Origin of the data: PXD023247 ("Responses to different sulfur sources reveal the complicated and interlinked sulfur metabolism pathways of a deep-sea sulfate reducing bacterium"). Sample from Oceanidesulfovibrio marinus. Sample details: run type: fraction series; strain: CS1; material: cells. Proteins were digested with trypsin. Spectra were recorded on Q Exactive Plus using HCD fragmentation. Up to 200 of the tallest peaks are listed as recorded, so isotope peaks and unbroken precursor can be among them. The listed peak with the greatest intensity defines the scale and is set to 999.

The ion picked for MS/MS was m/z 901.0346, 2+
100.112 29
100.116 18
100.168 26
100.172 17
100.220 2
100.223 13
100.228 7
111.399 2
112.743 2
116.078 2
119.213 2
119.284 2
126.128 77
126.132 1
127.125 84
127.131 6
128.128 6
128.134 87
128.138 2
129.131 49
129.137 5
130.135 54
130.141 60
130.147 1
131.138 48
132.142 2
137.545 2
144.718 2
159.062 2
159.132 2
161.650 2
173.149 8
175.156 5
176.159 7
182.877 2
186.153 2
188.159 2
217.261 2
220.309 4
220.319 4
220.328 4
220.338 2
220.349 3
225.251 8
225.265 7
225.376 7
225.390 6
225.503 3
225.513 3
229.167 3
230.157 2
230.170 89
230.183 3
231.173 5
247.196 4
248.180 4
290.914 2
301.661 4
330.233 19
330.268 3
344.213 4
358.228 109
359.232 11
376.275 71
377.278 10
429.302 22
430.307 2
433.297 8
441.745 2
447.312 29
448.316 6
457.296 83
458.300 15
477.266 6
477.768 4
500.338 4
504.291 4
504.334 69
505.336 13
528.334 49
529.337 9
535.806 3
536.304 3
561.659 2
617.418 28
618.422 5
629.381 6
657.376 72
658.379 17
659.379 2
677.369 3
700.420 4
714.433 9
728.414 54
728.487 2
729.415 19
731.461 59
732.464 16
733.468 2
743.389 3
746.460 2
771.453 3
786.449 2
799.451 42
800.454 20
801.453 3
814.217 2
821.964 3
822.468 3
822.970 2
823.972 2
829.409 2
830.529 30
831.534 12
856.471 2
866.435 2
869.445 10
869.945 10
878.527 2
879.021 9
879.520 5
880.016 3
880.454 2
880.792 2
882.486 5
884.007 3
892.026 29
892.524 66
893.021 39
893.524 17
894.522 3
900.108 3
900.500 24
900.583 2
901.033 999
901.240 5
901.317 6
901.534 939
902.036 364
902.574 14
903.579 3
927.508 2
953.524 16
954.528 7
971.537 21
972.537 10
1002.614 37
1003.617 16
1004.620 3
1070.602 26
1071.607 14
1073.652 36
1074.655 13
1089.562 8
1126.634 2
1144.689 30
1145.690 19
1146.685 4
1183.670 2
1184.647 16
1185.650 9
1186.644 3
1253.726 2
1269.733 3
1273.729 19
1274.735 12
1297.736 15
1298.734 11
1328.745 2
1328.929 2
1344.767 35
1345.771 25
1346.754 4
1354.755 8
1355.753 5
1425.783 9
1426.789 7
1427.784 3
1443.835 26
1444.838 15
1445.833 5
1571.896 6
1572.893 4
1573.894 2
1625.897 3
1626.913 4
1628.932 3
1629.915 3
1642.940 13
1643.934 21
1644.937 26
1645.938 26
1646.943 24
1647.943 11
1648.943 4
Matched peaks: 376.275 y1+ +K[+229.1629], 447.312 y2+ +A, 504.334 y3+ +G, 617.418 y4+ +L, 731.461 y5+ +N, 830.529 y6+ +V, 1002.614 y8+ +TA, 1073.652 y9+ +A, 1144.689 y10+ +A, 1273.729 y11+ +E, 1344.767 y12+ +A, 1443.835 y13+ +V, 358.228 b1+ +[+229.1629]-Q, 457.296 b2+ +V, 528.334 b3+ +A, 657.376 b4+ +E, 728.414 b5+ +A, 799.451 b6+ +A, 971.537 b8+ +TA, 1070.602 b9+ +V, 1184.647 b10+ +N, 1297.736 b11+ +L, 1354.755 b12+ +G, 1425.783 b13+ +A, 714.433 y5-NH3+, 882.486 b7-H2O+, 953.524 b8-H2O+, 330.233 a1+, 429.302 a2+, 500.338 a3+, 629.381 a4+, 700.420 a5+, 771.453 a6+, 1269.733 a11+, 892.026 prec-H2O++, 892.524 prec-NH3++, 901.033 prec++, 230.170 intact tag, 126.128 reporter ion, 126.132 reporter ion, 127.125 reporter ion, 127.131 reporter ion, 128.128 reporter ion, 128.134 reporter ion, 128.138 reporter ion, 129.131 reporter ion, 129.137 reporter ion, 130.135 reporter ion, 130.141 reporter ion, 130.147 reporter ion, 131.138 reporter ion, 132.142 reporter ion isotope, 231.173 intact tag isotope, 359.232 b1+ isotope, 377.278 y1+ isotope, 430.307 a2+ isotope, 448.316 y2+ isotope, 458.300 b2+ isotope, 505.336 y3+ isotope, 529.337 b3+ isotope, 618.422 y4+ isotope, 658.379 b4+ isotope, 659.379 b4+ 2nd isotope, 729.415 b5+ isotope, 732.464 y5+ isotope, 733.468 y5+ 2nd isotope, 800.454 b6+ isotope, 801.453 b6+ 2nd isotope, 831.534 y6+ isotope, 893.021 prec-NH3++ isotope, 893.524 prec-NH3++ 2nd isotope, 901.534 prec++ isotope, 902.036 prec++ 2nd isotope, 954.528 b8-H2O+ isotope, 972.537 b8+ isotope, 1003.617 y8+ isotope, 1004.620 y8+ 2nd isotope, 1071.607 b9+ isotope, 1074.655 y9+ isotope, 1145.690 y10+ isotope, 1146.685 y10+ 2nd isotope, 1185.650 b10+ isotope, 1186.644 b10+ 2nd isotope, 1274.735 y11+ isotope, 1298.734 b11+ isotope, 1345.771 y12+ isotope, 1355.753 b12+ isotope, 1426.789 b13+ isotope, 1427.784 b13+ 2nd isotope, 1444.838 y13+ isotope, 1445.833 y13+ 2nd isotope
Candidates:
- [+229.1629]-QVAEAATAVNLGAK[+229.1629], probability 0.99
Chemical formula: C73[13C]8H139N19[15N]2O24
Monoisotopic mass: 1800.0511 Da
Error: +2.0 ppm
Backbone bonds with an ion: 12 of 13
Measured neutral mass: 1800.055 Da